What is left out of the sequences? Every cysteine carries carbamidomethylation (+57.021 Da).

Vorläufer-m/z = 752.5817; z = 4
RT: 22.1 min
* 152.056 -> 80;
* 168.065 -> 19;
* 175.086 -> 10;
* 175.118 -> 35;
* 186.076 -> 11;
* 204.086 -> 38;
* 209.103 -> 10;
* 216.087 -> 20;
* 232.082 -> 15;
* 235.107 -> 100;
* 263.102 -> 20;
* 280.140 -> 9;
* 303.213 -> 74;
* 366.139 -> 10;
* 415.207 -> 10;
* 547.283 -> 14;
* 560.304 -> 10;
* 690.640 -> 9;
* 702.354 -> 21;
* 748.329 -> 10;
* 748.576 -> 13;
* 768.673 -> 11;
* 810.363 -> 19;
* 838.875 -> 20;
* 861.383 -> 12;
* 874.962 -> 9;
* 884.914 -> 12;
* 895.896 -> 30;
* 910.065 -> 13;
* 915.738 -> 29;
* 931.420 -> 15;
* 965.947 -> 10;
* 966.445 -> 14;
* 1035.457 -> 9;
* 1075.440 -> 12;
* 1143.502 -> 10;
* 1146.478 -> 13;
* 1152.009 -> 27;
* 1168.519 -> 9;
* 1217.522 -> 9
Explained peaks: 175.118 is y1 +R | 303.213 is y2 +K | 547.283 is y4 +ED | 810.363 is y14++ | 838.875 is y15++ +G | 895.896 is y16++ +N | 931.420 is y17++ +A | 1152.009 is y22++ | 861.383 is y25+++ +AAH | 915.738 is y26+++ +Y | 263.102 is b2 +DF | 1075.440 is b10 | 1146.478 is b11 +A | 1217.522 is b12 +A | 1143.502 is y22-NH3++ | 235.107 is a2 | 748.329 is prec-NH3++++ | 209.103 is int(AH) | 280.140 is int(AAH) | 748.576 is prec-NH3++++ iso1
Possible peptides:
1. DFYAAHPSADAANGSNEDRGEVADEDKR [0.90]
Calculated mass: 3006.2976 Da
Precursor mass error: +0.0 ppm
Intensity explained: 59%
Cleavages seen: 11 of 27
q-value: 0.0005
Precursor neutral mass: 3006.298 Da
Order not shown by the fragments: D1-F2, A4-H6, P7-D10, S15-D24, E25-D26

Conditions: The peptides result from digestion with trypsin. The technique used to fragment the peptides was HCD.